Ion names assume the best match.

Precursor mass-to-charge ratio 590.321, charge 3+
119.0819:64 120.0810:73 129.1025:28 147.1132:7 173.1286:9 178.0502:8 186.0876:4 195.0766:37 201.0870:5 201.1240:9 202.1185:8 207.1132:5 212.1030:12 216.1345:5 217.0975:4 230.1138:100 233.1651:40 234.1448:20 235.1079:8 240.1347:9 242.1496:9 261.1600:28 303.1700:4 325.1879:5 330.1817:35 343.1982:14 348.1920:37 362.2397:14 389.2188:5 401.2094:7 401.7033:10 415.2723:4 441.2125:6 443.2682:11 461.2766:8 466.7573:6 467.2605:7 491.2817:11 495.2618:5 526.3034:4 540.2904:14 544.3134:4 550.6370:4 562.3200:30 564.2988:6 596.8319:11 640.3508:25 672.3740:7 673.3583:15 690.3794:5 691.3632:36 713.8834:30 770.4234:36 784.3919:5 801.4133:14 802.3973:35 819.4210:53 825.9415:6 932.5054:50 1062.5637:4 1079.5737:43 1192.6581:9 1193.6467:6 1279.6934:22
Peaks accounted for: Imm-F 120.0810; y_1-H2O 129.1025; y_1 147.1132; int(SL-CO) 173.1286; int(EA) 201.0870; int(SL) 201.1240; a_2 202.1185; int(FS-CO) 207.1132; b_2-H2O 212.1030; y_2-H2O 216.1345; int(FS-H2O) 217.0975; b_2 230.1138; int(LF-CO) 233.1651; y_2 234.1448; int(FS) 235.1079; int(QL) 242.1496; int(LF) 261.1600; b_3-H2O 325.1879; int(LFS-H2O) 330.1817; b_3 343.1982; int(LFS) 348.1920; y_3 362.2397; int(QLF) 389.2188; y_7-H2O++ 401.2094; y_7-NH3++ 401.7033; int(LFSL) 461.2766; y_8++ 466.7573; y_8++ iso1 467.2605; y_4 491.2817; int(FSLF) 495.2618; y_9++ 540.2904; y_5-H2O 544.3134; y_5 562.3200; y_10++ 596.8319; y_11++ 640.3508; b_6-H2O 672.3740; b_6-NH3 673.3583; b_6 690.3794; y_6 691.3632; y_12++ 713.8834; y_13++ 770.4234; y_7-H2O 801.4133; y_7-NH3 802.3973; y_7 819.4210; y_14-NH3++ 825.9415; y_8 932.5054; y_9 1079.5737; y_10 1192.6581; y_11 1279.6934
Peptide call: TQLFSLFIQEAEKSK - 0.99
PTMs: none | Chemical formula: C81H129N19O25 | Monoisotopic mass: 1767.9407 Da | Explained intensity: 85% | Backbone bonds with an ion: 13 of 14 | Taxon: Homo sapiens

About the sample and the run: organism=Homo sapiens. Digestion of the proteins employed trypsin. Fragmentation mode: HCD.